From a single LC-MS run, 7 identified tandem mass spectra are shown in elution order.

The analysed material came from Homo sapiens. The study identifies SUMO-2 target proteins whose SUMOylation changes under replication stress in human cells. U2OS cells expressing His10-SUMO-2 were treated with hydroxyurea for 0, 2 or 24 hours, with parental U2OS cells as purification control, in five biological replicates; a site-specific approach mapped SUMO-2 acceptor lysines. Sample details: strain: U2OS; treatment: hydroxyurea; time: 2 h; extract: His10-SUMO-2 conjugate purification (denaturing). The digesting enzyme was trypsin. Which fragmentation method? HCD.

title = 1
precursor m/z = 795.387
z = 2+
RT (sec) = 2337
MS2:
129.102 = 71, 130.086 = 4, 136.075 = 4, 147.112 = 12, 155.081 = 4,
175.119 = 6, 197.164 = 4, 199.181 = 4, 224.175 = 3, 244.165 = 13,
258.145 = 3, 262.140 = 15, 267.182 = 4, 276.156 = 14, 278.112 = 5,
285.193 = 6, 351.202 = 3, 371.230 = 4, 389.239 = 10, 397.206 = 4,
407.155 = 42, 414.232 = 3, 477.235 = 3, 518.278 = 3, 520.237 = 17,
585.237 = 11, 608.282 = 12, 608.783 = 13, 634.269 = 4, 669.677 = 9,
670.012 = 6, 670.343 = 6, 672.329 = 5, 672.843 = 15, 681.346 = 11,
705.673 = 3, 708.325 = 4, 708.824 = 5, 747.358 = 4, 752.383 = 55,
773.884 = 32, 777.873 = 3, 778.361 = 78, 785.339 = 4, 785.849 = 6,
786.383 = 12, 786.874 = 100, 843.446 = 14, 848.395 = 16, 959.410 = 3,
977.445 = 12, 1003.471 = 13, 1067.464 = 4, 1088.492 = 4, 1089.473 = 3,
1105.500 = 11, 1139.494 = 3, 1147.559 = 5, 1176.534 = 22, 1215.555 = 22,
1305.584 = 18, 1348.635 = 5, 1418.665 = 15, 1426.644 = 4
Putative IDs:
* (+43.01)-KLEAQETLNEEDK (prob. 99%)
Formula: C65H108N18O28 | Bond coverage: 10 of 12 | Source protein: Bromodomain adjacent to zinc finger domain protein 2A (BAZ2A, Q9UIF9) | Taxon: Homo sapiens | Neutral mass: 1588.759 Da | Stretches of unproven order: N9-E11
Ion assignments:
m/z 147.112: y1 +K
m/z 262.140: y2 +D
m/z 634.269: y5 +NEE
m/z 747.358: y6 +L
m/z 848.395: y7 +T
m/z 977.445: y8 +E
m/z 1105.500: y9 +Q
m/z 1176.534: y10 +A
m/z 1305.584: y11 +E
m/z 1418.665: y12 +L
m/z 285.193: b2 +(+43.01)-KL
m/z 414.232: b3 +E
m/z 129.102: y1-H2O
m/z 130.086: y1-NH3
m/z 267.182: b2-H2O
m/z 397.206: b3-NH3
m/z 1426.644: b12-NH3
m/z 786.383: parent-H2O²⁺
m/z 786.874: parent-NH3²⁺

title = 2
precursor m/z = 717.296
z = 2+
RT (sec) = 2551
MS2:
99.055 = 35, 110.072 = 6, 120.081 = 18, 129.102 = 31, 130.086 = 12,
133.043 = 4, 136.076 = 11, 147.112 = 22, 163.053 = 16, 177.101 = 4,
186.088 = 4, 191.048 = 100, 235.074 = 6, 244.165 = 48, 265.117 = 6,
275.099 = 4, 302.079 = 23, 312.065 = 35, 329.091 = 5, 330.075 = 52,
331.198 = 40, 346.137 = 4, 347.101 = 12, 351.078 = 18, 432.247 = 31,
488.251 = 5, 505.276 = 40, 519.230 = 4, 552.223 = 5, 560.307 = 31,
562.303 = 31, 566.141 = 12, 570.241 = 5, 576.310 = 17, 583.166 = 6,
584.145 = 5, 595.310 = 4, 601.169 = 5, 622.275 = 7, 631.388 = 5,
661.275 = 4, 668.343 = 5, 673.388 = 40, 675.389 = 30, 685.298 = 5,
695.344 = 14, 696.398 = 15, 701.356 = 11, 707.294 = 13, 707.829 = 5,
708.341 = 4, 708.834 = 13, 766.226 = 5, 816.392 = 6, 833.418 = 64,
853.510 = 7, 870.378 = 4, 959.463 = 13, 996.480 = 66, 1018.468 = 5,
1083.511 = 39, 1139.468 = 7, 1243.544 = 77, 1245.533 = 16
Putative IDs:
* (+43.01)-M(+15.99)C(+57.02)SYC(+57.02)LQTSPK (prob. 99%)
Formula: C57H92N16O21S3 | Bond coverage: 10 of 10 | Source protein: Zinc finger MYM-type protein 4 (ZMYM4, Q5VZL5) | Taxon: Homo sapiens | Neutral mass: 1432.577 Da | Stretches of unproven order: none
Ion assignments:
m/z 147.112: y1 +K
m/z 244.165: y2 +P
m/z 331.198: y3 +S
m/z 432.247: y4 +T
m/z 560.307: y5 +Q
m/z 673.388: y6 +L
m/z 833.418: y7 +C(+57.02)
m/z 996.480: y8 +Y
m/z 1083.511: y9 +S
m/z 1243.544: y10 +C(+57.02)
m/z 622.275: y10²⁺
m/z 191.048: b1 +(+43.01)-M(+15.99)
m/z 351.078: b2 +C(+57.02)
m/z 601.169: b4 +SY
m/z 129.102: y1-H2O
m/z 130.086: y1-NH3
m/z 816.392: y7-NH3
m/z 583.166: b4-H2O
m/z 163.053: a1
m/z 685.298: parent-CH4SO²⁺
m/z 133.043: C(cam) immonium
m/z 136.076: Y immonium

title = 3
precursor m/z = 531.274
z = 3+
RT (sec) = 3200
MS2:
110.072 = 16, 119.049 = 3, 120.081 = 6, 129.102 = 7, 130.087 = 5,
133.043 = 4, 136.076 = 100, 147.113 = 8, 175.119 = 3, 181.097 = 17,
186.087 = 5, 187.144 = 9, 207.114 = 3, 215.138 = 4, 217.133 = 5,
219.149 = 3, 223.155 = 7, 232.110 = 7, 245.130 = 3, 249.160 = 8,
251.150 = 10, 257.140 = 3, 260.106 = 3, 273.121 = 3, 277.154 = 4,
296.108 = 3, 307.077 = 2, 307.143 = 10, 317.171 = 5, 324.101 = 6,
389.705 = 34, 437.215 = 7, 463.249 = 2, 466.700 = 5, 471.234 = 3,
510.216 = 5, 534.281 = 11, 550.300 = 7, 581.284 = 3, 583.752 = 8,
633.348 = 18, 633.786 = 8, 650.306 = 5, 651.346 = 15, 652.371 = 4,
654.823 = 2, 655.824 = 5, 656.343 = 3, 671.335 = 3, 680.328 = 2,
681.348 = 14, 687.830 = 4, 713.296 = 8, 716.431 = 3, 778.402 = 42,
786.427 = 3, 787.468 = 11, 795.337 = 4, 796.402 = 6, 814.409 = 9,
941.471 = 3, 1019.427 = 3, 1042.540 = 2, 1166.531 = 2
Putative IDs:
* HLGEITYPFAC(+57.02)RK (prob. 99%)
Formula: C72H110N20O19S | Bond coverage: 9 of 12 | Source protein: Zinc finger transcription factor Trps1 (TRPS1, Q9UHF7) | Taxon: Homo sapiens | Neutral mass: 1590.800 Da | Stretches of unproven order: H1-L2, G3-E4, C11-R12
Ion assignments:
m/z 147.113: y1 +K
m/z 463.249: y3 +C(+57.02)R
m/z 534.281: y4 +A
m/z 681.348: y5 +F
m/z 778.402: y6 +P
m/z 389.705: y6²⁺
m/z 941.471: y7 +Y
m/z 471.234: y7²⁺
m/z 671.335: y11²⁺
m/z 251.150: b2 +HL
m/z 437.215: b4 +GE
m/z 550.300: b5 +I
m/z 651.346: b6 +T
m/z 814.409: b7 +Y
m/z 129.102: y1-H2O
m/z 130.087: y1-NH3
m/z 317.171: b6-H2O²⁺
m/z 796.402: b7-H2O
m/z 223.155: a2
m/z 187.144: int IT-CO
m/z 215.138: int IT
m/z 217.133: int PF-CO
m/z 245.130: int PF
m/z 110.072: H immonium
m/z 120.081: F immonium
m/z 133.043: C(cam) immonium
m/z 136.076: Y immonium

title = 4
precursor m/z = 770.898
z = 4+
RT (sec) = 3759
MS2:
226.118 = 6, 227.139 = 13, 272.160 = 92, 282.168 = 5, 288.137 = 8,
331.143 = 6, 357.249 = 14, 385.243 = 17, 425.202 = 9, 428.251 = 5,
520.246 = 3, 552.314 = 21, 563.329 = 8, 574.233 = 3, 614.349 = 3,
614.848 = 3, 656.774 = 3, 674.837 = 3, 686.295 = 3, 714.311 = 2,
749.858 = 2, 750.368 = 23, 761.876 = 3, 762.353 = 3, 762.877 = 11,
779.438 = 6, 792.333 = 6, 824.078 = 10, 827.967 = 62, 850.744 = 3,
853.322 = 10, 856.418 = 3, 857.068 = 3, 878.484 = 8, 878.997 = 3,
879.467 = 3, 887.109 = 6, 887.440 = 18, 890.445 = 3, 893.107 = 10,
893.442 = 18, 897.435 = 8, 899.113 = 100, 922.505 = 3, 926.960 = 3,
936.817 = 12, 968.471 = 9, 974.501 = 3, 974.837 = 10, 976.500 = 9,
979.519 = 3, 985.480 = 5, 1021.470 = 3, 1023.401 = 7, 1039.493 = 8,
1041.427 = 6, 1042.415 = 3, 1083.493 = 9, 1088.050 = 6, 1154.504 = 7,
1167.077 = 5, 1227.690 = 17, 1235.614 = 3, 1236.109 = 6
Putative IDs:
* SALIPQHSAGC(+57.02)DSTPTTKPQWSLELARK isolated at M+1 (prob. 90%)
Formula: C133H215N39O43S | Bond coverage: 12 of 27 | Source protein: Transcription initiation factor TFIID subunit 2 (TAF2, Q6P1X5) | Taxon: Homo sapiens | Neutral mass: 3079.563 Da (M+1 peak) | Stretches of unproven order: S1-A2, P5-Q6, S8-A9, G10-C11, D12-S13, T16-K18, P19-Q20, W21-K28
Ion assignments:
m/z 1227.690: y10
m/z 614.349: y10²⁺
m/z 779.438: y13²⁺ +TTK
m/z 827.967: y14²⁺ +P
m/z 552.314: y14³⁺
m/z 878.484: y15²⁺ +T
m/z 979.519: y17²⁺ +DS
m/z 1088.050: y19²⁺ +GC(+57.02)
m/z 1167.077: y21²⁺ +SA
m/z 1235.614: y22²⁺ +H
m/z 824.078: y22³⁺
m/z 899.113: y24³⁺ +PQ
m/z 936.817: y25³⁺ +I
m/z 974.501: y26³⁺ +L
m/z 272.160: b3 +SAL
m/z 385.243: b4 +I
m/z 926.960: b18²⁺
m/z 1039.493: b20²⁺ +PQ
m/z 357.249: a4
m/z 226.118: int PQ
m/z 428.251: int PTTK
m/z 614.848: y10²⁺ M+1
m/z 974.837: y26³⁺ M+1
m/z 1236.109: y22²⁺ M+1

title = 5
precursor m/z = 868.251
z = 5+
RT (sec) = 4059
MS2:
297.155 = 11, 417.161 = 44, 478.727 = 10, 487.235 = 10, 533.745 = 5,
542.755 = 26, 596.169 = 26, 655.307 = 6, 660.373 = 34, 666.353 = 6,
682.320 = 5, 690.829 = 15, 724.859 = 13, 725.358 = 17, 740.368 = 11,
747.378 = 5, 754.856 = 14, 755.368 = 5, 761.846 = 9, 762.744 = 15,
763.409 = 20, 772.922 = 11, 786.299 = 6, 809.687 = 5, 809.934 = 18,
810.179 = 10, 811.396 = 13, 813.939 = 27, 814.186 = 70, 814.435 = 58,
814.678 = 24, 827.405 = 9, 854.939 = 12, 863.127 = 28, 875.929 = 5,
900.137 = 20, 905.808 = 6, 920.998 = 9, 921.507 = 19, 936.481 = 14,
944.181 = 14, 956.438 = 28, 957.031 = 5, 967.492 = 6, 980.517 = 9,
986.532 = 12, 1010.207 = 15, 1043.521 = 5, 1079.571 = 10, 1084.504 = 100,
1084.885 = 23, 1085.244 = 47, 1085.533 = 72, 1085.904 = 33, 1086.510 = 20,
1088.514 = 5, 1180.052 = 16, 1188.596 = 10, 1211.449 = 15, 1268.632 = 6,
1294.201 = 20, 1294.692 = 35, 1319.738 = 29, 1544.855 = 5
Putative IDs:
* SPVRGQDSEQPQAQLQPEAQLHAPAQPQPQLQLQLQSHK isolated at M+1 (prob. 85%)
Formula: C186H299N59O61 | Bond coverage: 12 of 38 | Source protein: Bromodomain adjacent to zinc finger domain protein 2A (BAZ2A, Q9UIF9) | Taxon: Homo sapiens | Neutral mass: 4336.219 Da (M+1 peak) | Stretches of unproven order: S1-D7, P11-Q12, P17-A23, P24-Q26, P27-Q28, P29-K39
Ion assignments:
m/z 1319.738: y11
m/z 660.373: y11²⁺
m/z 1544.855: y13 +PQ
m/z 772.922: y13²⁺
m/z 920.998: y16²⁺ +PAQ
m/z 1294.201: y23²⁺
m/z 863.127: y23³⁺
m/z 905.808: y24³⁺ +Q
m/z 740.368: b7
m/z 827.405: b8 +S
m/z 956.438: b9 +E
m/z 478.727: b9²⁺
m/z 1084.504: b10 +Q
m/z 542.755: b10²⁺
m/z 655.307: b12²⁺ +PQ
m/z 690.829: b13²⁺ +A
m/z 754.856: b14²⁺ +Q
m/z 811.396: b15²⁺ +L
m/z 533.745: b10-H2O²⁺
m/z 682.320: b13-NH3²⁺
m/z 297.155: int PQA
m/z 666.353: int PQAQLQ
m/z 921.507: y16²⁺ M+1
m/z 1294.692: y23²⁺ M+1

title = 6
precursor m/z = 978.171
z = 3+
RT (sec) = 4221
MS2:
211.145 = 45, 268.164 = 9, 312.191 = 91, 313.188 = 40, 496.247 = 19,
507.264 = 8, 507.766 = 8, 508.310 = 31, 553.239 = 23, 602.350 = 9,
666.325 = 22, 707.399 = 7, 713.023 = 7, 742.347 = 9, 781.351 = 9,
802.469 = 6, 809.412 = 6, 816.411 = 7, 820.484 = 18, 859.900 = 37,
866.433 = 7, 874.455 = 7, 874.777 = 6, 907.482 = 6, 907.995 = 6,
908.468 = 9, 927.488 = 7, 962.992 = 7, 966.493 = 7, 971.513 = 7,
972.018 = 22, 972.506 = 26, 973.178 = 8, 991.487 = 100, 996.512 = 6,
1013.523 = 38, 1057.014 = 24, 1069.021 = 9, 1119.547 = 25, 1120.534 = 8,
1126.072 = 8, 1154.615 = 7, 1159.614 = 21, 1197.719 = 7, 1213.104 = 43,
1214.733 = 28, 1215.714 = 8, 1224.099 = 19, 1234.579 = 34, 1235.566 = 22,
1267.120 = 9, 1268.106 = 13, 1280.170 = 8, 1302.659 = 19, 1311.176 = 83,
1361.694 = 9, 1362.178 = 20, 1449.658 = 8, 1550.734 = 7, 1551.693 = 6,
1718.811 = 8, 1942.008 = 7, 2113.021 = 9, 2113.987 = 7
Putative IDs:
* PLTPVPSKPPVTPATSQDQPLDLSM(+15.99)GSR (prob. 90%)
Formula: C127H210N34O43S | Bond coverage: 13 of 27 | Source protein: Histone-lysine N-methyltransferase MECOM (MECOM, Q03112) | Taxon: Homo sapiens | Neutral mass: 2931.491 Da | Stretches of unproven order: P1-L2, P4-V5, P6-K8, P9-T12, P13-A14, S16-Q17, P20-L21, S24-R28
Ion assignments:
m/z 553.239: y5
m/z 666.325: y6 +L
m/z 781.351: y7 +D
m/z 991.487: y9 +PL
m/z 496.247: y9²⁺
m/z 1119.547: y10 +Q
m/z 1234.579: y11 +D
m/z 1449.658: y13 +SQ
m/z 1550.734: y14 +T
m/z 1718.811: y16 +PA
m/z 859.900: y16²⁺
m/z 2113.021: y20
m/z 1057.014: y20²⁺
m/z 1213.104: y23²⁺ +PSK
m/z 1311.176: y25²⁺ +PV
m/z 1361.694: y26²⁺ +T
m/z 211.145: b2 +PL
m/z 312.191: b3 +T
m/z 508.310: b5 +PV
m/z 820.484: b8 +PSK
m/z 1214.733: b12
m/z 907.482: b18²⁺
m/z 1942.008: b19 +Q
m/z 971.513: b19²⁺
m/z 927.488: y9-CH4SO
m/z 1302.659: y25-NH3²⁺
m/z 802.469: b8-H2O
m/z 962.992: b19-NH3²⁺
m/z 972.506: parent-NH3³⁺
m/z 313.188: int PSK

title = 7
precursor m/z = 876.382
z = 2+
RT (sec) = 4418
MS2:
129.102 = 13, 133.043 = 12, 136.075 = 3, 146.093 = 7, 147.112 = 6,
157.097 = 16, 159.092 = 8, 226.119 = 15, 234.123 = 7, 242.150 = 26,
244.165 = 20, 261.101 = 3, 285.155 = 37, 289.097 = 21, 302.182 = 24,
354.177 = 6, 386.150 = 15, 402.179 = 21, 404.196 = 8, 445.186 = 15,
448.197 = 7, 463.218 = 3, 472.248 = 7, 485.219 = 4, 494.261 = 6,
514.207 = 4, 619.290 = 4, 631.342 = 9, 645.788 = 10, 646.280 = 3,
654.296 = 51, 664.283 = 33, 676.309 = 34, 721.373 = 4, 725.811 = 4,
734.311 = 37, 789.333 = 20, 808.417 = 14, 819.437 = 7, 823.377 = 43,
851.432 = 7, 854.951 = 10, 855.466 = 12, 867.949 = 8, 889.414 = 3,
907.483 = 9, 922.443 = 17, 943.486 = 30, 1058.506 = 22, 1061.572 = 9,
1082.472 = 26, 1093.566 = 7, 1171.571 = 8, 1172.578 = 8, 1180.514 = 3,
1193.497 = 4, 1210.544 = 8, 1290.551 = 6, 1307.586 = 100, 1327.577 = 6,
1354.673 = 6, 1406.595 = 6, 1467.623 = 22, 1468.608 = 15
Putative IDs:
* (+43.01)-LQC(+57.02)PQC(+57.02)VFGTNC(+57.02)PK (prob. 90%)
Formula: C72H114N22O23S3 | Bond coverage: 12 of 13 | Source protein: Zinc finger protein 644 (ZNF644, Q9H582) | Taxon: Homo sapiens | Neutral mass: 1750.749 Da | Stretches of unproven order: T10-N11
Ion assignments:
m/z 147.112: y1 +K
m/z 244.165: y2 +P
m/z 404.196: y3 +C(+57.02)
m/z 619.290: y5 +TN
m/z 676.309: y6 +G
m/z 823.377: y7 +F
m/z 922.443: y8 +V
m/z 1082.472: y9 +C(+57.02)
m/z 1210.544: y10 +Q
m/z 1307.586: y11 +P
m/z 654.296: y11²⁺
m/z 1467.623: y12 +C(+57.02)
m/z 734.311: y12²⁺
m/z 157.097: b1 +(+43.01)-L
m/z 285.155: b2 +Q
m/z 445.186: b3 +C(+57.02)
m/z 1193.497: y10-NH3
m/z 1290.551: y11-NH3
m/z 645.788: y11-NH3²⁺
m/z 789.333: y13-H2O²⁺
m/z 129.102: a1
m/z 226.119: int PQ
m/z 261.101: int QC(+57.02)-CO
m/z 289.097: int QC(+57.02)
m/z 386.150: int QC(+57.02)P
m/z 485.219: int PQC(+57.02)V
m/z 514.207: int QC(+57.02)PQ
m/z 133.043: C(cam) immonium